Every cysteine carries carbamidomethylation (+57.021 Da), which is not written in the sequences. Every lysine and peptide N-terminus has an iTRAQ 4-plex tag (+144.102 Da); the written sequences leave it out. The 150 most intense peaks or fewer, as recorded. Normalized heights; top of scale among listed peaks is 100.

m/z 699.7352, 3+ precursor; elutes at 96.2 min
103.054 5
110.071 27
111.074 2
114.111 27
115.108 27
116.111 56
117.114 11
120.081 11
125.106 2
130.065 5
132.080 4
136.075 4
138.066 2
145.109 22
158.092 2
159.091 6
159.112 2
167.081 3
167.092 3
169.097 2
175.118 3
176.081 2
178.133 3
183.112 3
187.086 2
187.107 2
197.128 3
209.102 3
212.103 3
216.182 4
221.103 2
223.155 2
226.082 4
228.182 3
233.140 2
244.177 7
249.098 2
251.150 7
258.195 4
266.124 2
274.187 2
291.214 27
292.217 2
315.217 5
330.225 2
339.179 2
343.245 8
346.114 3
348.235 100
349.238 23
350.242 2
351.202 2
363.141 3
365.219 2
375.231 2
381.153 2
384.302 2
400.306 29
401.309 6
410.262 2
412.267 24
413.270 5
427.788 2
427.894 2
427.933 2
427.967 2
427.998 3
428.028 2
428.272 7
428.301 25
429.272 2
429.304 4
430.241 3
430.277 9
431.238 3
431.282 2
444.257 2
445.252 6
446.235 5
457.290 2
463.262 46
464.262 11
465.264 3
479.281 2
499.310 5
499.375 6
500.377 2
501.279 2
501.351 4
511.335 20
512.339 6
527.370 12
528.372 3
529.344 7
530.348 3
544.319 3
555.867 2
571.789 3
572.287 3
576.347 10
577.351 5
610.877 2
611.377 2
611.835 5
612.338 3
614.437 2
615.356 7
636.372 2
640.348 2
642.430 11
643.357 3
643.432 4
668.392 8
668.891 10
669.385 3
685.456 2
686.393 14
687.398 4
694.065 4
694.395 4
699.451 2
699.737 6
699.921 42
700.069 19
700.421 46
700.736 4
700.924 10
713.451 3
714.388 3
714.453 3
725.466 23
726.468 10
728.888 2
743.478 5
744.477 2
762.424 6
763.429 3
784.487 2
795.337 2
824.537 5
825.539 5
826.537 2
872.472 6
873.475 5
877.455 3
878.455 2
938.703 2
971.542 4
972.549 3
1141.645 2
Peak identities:
291.214: y1 +K
348.235: y2 +G
463.262: y3 +N(+0.98)
576.347: y4 +L
762.424: y5 +W
877.455: y6 +D
571.789: y8 2+ +HQ
244.177: b1 +V
343.245: b2 +V
430.277: b3 +S
529.344: b4 +V
642.430: b5 +L
743.478: b6 +T
610.877: b10 2+
668.392: b11 2+ +D
274.187: y1-NH3
330.225: y2-H2O
445.252: y3-H2O
446.235: y3-NH3
412.267: b3-H2O
511.335: b4-H2O
725.466: b6-H2O
824.537: b7-H2O
216.182: a1
501.351: a4
614.437: a5
694.065: parent-NH3 3+
699.737: parent 3+
159.112: internal-VS-CO
169.097: internal-VS-H2O
187.107: internal-VS
223.155: internal-LH-CO
251.150: internal-LH
266.124: internal-HQ
381.153: internal-HQD
110.071: imm H
159.091: imm W
145.109: tag ion
114.111: reporter ion
115.108: reporter ion
116.111: reporter ion
117.114: reporter ion
111.074: imm H isotope
292.217: y1 isotope
349.238: y2 isotope
350.242: y2 2nd isotope
413.270: b3-H2O isotope
431.282: b3 isotope
464.262: y3 isotope
465.264: y3 2nd isotope
512.339: b4-H2O isotope
530.348: b4 isotope
572.287: y8 2+ isotope
577.351: y4 isotope
611.377: b10 2+ isotope
643.432: b5 isotope
668.891: b11 2+ isotope
694.395: parent-NH3 3+ isotope
726.468: b6-H2O isotope
744.477: b6 isotope
763.429: y5 isotope
825.539: b7-H2O isotope
826.537: b7-H2O 2nd isotope
878.455: y6 isotope
Leading candidate: VVSVLTVLHQDWLN(+0.98)GK, probability 99%
Molecular formula: C91[13C]6H157N23[15N]2O26
Calculated mass: 2096.1874 Da
Intensity explained: 60%
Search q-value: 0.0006
Precursor neutral mass: 2096.184 Da
Order not shown by the fragments: V7-L8, H9-Q10

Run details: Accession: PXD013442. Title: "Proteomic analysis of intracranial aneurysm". This one is from Homo sapiens. The sample: material: brain vessel tissue; groups in itraq mix: control and three intracranial aneurysm subgroups (pooled). Protein digestion was performed with trypsin. The fragmentation method was HCD, and the measurements were made on LTQ Orbitrap.